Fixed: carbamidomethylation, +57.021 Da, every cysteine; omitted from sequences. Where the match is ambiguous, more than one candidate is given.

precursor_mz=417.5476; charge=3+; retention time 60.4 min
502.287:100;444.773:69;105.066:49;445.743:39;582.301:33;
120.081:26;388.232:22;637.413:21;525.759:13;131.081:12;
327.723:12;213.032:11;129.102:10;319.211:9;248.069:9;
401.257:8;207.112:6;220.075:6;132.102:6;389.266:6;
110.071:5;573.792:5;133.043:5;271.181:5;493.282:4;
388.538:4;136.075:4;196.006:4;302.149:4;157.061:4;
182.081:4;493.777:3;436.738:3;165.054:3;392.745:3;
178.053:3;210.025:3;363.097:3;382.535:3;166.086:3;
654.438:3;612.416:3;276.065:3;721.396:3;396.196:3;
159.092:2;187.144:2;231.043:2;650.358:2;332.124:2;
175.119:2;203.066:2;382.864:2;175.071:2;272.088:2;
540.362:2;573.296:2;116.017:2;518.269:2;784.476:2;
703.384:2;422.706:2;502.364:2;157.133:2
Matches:
1. SCDSFPIRRL 99%
Modified residues: only the fixed ones; Monoisotopic mass: 1249.6237 Da; Precursor mass error: -2.2 ppm; Cleavages seen: 6 of 9; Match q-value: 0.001; Protein match: Zinc finger CCCH-type antiviral protein 1 (ZC3HAV1, Q7Z2W4); Protein positions: 580-589; Observed mass: 1249.621 Da; Termini: one end was not made by the enzyme
Labelled peaks: 120.081 Imm-F, 132.102 y1, 133.043 Imm-C(cam), 175.071 internal DS-CO, 203.066 internal DS, 220.075 a2, 248.069 b2, 276.065 internal CD, 319.211 y5-NH3²⁺, 327.723 y5²⁺, 363.097 b3, 388.538 y9³⁺, 392.745 y6-NH3²⁺, 401.257 y6²⁺, 444.773 y7²⁺, 493.282 y8-H2O²⁺, 493.777 y8-NH3²⁺, 502.287 y8²⁺, 540.362 y4-NH3, 573.296 y9-H2O²⁺, 573.792 y9-NH3²⁺, 582.301 y9²⁺, 637.413 y5-NH3, 654.438 y5, 784.476 y6-NH3

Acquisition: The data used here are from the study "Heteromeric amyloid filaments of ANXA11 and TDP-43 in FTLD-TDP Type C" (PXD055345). Organism(s): Homo sapiens. Recorded for this sample: material: prefrontal cortex, sarkosyl-insoluble filament extract; clinical group: FTLD-TDP type C; extract: sarkosyl-insoluble, chymotrypsin digest; fraction: 4. Cleavage enzyme: chymotrypsin. Run on Q Exactive Plus, fragmented with HCD.